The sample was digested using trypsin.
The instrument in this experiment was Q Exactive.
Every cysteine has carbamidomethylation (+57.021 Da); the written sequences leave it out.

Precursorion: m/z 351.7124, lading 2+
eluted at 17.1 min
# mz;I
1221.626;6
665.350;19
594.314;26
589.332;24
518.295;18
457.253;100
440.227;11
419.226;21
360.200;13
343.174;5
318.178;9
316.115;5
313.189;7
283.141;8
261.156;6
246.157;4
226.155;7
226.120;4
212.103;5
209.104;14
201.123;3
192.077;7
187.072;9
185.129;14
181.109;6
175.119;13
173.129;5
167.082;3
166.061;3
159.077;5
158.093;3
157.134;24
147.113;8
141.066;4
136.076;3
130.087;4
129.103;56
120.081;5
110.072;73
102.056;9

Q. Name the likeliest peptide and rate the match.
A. IAVTGNK [secure]

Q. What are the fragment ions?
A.
129.103: y1-H2O
157.134: a2
589.332: y6
419.226: y4
518.295: y5
185.129: b2
318.178: y3
147.113: y1
261.156: y2
130.087: y1-NH3
Probable co-eluting peptide: SPKGEEIAHPNAR, charge 4, m/z 352.19; its peaks: y1 175.119, y2 246.157, b3 313.189, y3 360.200, y4 457.253, y5 594.314, y6 665.350